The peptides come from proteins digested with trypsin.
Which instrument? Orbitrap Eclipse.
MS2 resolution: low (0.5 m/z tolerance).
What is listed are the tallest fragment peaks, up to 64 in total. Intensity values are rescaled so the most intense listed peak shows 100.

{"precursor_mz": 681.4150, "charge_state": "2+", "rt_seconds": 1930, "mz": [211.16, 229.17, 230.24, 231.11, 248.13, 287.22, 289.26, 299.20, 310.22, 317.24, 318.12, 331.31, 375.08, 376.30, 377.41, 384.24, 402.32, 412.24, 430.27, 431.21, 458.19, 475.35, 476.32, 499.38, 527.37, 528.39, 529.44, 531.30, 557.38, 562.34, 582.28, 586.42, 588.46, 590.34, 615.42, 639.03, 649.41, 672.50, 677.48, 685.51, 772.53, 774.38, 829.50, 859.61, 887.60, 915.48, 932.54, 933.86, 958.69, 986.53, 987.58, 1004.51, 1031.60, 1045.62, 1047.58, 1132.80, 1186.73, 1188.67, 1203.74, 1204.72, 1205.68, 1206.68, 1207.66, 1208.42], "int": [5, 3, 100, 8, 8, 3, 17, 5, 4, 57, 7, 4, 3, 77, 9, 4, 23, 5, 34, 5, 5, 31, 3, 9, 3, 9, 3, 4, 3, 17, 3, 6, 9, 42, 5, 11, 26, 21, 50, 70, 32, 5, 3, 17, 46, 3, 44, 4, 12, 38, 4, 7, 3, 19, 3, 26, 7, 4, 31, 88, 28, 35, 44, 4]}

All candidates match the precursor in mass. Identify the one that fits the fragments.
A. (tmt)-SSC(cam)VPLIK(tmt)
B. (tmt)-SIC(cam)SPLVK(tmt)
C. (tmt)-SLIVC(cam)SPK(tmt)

B, that is, (tmt)-SIC(cam)SPLVK(tmt). How many b and y ions match? 5 for A, 14 for B and 6 for C.

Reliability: 0.99
Marked peaks: a1 289.26 | b1 317.24 | y1 376.30 | y1 iso1 377.41 | a2 402.32 | b2-H2O 412.24 | b2 430.27 | b2 iso1 431.21 | y2 475.35 | y2 iso1 476.32 | a3 562.34 | y3 588.46 | b3 590.34 | a4 649.41 | parent-H2O^2+ 672.50 | b4 677.48 | y4 685.51 | y5 772.53 | b5 774.38 | b6 887.60 | y6-NH3 915.48 | y6 932.54 | b7 986.53 | b7 iso1 987.58 | y7 1045.62